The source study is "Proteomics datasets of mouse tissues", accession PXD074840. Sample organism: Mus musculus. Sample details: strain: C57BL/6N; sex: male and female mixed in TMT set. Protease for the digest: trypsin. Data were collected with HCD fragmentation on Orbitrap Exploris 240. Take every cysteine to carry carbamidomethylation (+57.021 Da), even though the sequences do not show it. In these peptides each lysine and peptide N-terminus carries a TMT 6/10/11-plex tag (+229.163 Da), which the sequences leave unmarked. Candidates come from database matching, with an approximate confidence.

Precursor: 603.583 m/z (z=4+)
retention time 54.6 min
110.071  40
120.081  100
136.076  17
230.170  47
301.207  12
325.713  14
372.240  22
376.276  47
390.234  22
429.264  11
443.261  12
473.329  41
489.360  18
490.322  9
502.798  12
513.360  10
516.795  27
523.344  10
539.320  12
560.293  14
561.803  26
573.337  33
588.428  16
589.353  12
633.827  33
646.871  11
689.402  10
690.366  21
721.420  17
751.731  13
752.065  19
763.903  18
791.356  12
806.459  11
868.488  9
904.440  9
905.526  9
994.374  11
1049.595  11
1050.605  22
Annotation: 120.081: immonium F, 230.170: intact tag, 372.240: y4++, 376.276: y1+, 443.261: b6++, 473.329: y2+, 516.795: b7++, 560.293: y7++, 573.337: b8++, 633.827: y8++, 646.871: b9++, 690.366: y9++, 721.420: b5-NH3+, 763.903: y10++, 868.488: b6-NH3+
Possible peptides:
* RPPSAFFLFCSENRPK (confidence 0.90)
PTMs: only the fixed ones | Theoretical neutral mass: 2410.2986 Da | Matched intensity: 55% | Bond coverage: 7 of 15 | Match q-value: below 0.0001 | Protein: High mobility group protein B2 (Hmgb2, P30681) | Location: 97-112 | Protein's organism: Mus musculus | Neutral mass: 2410.303 Da